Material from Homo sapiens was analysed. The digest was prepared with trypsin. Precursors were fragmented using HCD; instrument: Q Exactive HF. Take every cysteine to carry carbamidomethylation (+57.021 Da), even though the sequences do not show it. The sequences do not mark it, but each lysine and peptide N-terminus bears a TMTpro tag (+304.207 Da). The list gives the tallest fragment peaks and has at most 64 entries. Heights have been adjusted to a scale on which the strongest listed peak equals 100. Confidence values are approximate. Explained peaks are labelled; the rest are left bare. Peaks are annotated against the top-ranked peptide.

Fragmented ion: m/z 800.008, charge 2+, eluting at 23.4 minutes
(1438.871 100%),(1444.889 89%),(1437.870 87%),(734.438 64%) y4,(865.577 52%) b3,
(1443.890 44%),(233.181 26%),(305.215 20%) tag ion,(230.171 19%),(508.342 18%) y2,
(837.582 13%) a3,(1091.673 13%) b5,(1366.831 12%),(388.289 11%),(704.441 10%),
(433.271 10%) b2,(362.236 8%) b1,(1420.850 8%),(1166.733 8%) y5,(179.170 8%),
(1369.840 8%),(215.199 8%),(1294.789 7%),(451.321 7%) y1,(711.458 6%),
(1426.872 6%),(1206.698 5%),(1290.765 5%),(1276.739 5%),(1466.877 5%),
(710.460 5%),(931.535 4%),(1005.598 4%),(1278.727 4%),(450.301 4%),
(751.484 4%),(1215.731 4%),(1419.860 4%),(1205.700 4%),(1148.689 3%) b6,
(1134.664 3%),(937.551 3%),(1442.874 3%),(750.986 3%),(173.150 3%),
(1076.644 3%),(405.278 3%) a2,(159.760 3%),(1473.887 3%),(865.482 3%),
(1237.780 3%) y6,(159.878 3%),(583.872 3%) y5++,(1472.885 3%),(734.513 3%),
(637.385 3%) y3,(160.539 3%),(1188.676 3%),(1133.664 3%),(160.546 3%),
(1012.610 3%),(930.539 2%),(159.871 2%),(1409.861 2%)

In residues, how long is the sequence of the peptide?
It contains 7 residues.

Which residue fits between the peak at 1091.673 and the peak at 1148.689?
Difference 57.016, in line with glycine (G) (residue mass 57.021).

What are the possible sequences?
GAKPEGK
Reliability: 0.98